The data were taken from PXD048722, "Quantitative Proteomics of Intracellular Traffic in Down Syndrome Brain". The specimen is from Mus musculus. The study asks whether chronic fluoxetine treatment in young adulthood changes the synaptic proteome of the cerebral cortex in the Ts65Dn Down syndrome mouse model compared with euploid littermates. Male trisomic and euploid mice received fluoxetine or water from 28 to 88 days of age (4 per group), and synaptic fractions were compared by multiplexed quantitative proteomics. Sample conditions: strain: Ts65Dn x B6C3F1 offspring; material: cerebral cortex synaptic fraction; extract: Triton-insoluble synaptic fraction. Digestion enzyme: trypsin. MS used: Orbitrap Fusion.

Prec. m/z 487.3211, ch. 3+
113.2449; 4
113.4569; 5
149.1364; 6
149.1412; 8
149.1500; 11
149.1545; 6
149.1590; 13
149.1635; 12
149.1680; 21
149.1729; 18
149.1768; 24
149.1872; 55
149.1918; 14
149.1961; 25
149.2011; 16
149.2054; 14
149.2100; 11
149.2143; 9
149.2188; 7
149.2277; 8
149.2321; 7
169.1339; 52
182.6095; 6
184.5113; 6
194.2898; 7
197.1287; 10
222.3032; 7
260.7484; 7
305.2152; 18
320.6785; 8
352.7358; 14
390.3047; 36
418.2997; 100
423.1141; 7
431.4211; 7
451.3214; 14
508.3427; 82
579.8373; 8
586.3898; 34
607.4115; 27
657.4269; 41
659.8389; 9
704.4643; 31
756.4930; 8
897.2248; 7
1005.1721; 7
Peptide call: (tmtpro)-IPAAVPVGK(tmtpro)
How sure: 99%
Calculated mass: 1458.9419 Da | Mass error: -0.3 ppm | Share of listed intensity explained: 55% | Backbone bonds with an ion: 7 of 8 | Source protein: Junctional adhesion molecule C (Jam3, Q9D8B7) | Neutral mass: 1458.941 Da
Assignments:
418.2997 → b1+
508.3427 → y2+
169.1339 → int VP-CO
657.4269 → b4+
390.3047 → a1+
586.3898 → b3+
704.4643 → y4+
607.4115 → y3+
305.2152 → intact tag
352.7358 → y4++
451.3214 → y1+
197.1287 → int VP
756.4930 → b5+